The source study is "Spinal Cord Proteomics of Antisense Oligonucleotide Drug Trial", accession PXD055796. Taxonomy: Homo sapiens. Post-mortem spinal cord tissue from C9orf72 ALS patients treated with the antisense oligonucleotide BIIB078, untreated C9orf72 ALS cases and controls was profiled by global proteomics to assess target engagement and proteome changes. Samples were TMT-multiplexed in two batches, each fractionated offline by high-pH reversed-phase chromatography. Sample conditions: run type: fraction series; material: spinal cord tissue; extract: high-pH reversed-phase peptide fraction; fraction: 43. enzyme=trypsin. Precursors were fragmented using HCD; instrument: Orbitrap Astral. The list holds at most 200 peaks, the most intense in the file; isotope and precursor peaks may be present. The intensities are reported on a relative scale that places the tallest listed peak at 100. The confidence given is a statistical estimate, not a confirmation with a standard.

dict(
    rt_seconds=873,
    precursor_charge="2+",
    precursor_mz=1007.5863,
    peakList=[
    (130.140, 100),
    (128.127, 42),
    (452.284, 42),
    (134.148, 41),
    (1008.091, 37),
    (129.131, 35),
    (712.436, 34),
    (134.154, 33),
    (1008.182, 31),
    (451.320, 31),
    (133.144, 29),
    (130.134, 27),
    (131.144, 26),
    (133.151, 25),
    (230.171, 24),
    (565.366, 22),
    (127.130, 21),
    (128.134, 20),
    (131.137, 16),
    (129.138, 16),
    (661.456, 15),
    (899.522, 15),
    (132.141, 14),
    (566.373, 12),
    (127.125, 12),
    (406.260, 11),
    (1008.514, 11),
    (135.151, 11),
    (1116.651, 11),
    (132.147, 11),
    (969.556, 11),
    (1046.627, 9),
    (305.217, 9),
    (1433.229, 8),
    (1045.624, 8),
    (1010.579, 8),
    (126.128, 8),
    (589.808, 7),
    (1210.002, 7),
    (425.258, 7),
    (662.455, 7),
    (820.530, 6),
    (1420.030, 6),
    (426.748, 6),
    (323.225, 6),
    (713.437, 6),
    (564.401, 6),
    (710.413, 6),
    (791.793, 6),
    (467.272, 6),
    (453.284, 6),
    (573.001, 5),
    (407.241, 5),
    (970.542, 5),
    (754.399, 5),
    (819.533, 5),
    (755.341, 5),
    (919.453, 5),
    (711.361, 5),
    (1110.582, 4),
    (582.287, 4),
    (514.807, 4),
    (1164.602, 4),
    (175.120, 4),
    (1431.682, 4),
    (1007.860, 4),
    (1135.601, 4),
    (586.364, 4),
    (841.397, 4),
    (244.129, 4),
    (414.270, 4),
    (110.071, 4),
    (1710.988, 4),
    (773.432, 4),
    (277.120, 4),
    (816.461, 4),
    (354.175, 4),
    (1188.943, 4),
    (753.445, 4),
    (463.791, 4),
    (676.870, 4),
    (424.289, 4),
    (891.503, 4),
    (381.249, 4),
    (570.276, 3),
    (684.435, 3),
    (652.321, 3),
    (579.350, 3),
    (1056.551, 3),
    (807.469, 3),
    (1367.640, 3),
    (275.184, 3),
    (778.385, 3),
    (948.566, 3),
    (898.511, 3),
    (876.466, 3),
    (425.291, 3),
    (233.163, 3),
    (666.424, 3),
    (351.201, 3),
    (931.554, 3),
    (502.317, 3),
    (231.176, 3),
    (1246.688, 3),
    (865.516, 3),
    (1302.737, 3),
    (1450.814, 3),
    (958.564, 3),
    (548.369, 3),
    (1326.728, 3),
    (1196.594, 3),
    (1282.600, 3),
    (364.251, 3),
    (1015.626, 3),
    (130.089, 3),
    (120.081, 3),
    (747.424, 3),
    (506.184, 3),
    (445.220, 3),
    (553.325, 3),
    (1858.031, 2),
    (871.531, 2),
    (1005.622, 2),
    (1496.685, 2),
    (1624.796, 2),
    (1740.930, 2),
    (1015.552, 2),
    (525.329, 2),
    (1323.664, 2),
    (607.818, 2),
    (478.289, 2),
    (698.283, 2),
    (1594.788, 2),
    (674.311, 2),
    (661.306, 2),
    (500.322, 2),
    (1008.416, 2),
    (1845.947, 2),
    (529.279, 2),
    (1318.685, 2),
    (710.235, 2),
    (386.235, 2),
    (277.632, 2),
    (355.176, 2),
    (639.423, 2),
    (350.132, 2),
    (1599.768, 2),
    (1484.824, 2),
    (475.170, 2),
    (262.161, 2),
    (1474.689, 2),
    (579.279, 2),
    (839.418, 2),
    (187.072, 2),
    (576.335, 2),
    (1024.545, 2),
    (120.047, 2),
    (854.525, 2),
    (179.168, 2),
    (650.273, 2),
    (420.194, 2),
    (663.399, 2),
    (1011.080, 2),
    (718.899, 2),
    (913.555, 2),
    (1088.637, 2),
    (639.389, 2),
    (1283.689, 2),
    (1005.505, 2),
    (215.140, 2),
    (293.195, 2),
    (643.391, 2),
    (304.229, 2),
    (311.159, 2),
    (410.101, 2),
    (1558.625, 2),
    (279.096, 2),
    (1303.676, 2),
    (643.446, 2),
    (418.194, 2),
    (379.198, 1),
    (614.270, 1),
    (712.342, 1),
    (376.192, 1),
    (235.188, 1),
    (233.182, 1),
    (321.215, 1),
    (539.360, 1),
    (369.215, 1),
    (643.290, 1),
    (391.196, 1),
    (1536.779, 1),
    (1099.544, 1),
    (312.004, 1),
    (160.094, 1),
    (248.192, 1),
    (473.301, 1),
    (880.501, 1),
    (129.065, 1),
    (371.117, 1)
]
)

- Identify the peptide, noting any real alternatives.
  1. [+304.2071]-FIFWAPESAPLK[+304.2071] - almost certain

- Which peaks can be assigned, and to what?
  451.32 (y1), 564.40 (y2), 661.46 (y3), 819.53 (y5), 948.57 (y6), 1045.62 (y7), 1116.65 (y8), 1302.74 (y9), 452.28 (b1), 565.37 (b2), 712.44 (b3), 898.51 (b4), 969.56 (b5), 643.45 (y3-H2O), 931.55 (y6-NH3), 514.81 (y7-NH3++), 773.43 (y11-NH3++), 880.50 (b4-H2O), 424.29 (a1), 684.44 (a3), 355.18 (int WAP), 369.22 (int SAPL), 120.08 (imm(F)), 305.22 (whole tag), 126.13 (tag reporter), 127.13 (tag reporter), 127.13 (tag reporter), 128.13 (tag reporter), 128.13 (tag reporter), 129.13 (tag reporter), 129.14 (tag reporter), 130.13 (tag reporter), 130.14 (tag reporter), 131.14 (tag reporter), 131.14 (tag reporter), 132.14 (tag reporter), 132.15 (tag reporter), 133.14 (tag reporter), 133.15 (tag reporter), 134.15 (tag reporter), 134.15 (tag reporter), 135.15 (tag reporter), 453.28 (b1 13C), 566.37 (b2 13C), 662.46 (y3 13C), 713.44 (b3 13C), 1046.63 (y7 13C)

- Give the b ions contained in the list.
  b1, b2, b3, b4 and b5.

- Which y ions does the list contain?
  y1, y2, y3, y5, y6, y7, y8 and y9.

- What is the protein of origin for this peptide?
  Cofilin-1 (CFL1, P23528), residues 101 to 112 (shared; other genes: 1).